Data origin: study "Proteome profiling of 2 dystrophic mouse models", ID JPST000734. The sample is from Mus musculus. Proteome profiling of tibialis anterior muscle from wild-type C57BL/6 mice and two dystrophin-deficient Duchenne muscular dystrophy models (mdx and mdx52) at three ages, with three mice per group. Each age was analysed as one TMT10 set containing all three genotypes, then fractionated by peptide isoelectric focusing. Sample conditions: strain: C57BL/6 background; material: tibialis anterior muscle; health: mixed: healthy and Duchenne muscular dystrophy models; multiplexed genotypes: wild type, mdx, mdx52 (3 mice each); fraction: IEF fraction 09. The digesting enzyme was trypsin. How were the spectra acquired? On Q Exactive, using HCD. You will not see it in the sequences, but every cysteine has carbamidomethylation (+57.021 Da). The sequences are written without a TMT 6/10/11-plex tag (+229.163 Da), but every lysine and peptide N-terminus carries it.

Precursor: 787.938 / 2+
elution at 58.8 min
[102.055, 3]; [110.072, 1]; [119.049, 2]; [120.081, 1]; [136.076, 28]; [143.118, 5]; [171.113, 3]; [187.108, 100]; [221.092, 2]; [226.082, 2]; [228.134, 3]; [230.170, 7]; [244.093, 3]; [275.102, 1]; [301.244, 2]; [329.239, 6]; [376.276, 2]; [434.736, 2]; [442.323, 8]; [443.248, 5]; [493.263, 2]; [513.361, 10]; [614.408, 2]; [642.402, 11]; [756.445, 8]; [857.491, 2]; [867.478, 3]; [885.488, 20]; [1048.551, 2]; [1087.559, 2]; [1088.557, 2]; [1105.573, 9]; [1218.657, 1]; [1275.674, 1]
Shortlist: {"VLAENEYGIGLPA": "almost certain"}
Formula: C69[13C]4H116N15[15N]O22; Calculated mass: 1573.8555 Da; Backbone bonds with an ion: 11 of 12; Protein match: Titin (Ttn, A2ASS6); Species: Mus musculus; Specificity: one end was not made by the enzyme; Residues whose order the peaks leave open: P12-A13
Ion assignments: 102.055 (immonium E), 136.076 (immonium Y), 143.118 (int GI-CO), 171.113 (int GI), 187.108 (y2), 221.092 (int YG), 226.082 (int EN-H2O), 228.134 (int GIG), 230.170 (intact tag), 244.093 (int EN), 301.244 (a1), 329.239 (b1), 442.323 (b2), 513.361 (b3), 614.408 (a4), 642.402 (b4), 756.445 (b5), 857.491 (a6), 867.478 (b6-H2O), 885.488 (b6), 1048.551 (b7), 1087.559 (b8-H2O), 1088.557 (b8-H2O M+1), 1105.573 (b8), 1218.657 (b9), 1275.674 (b10)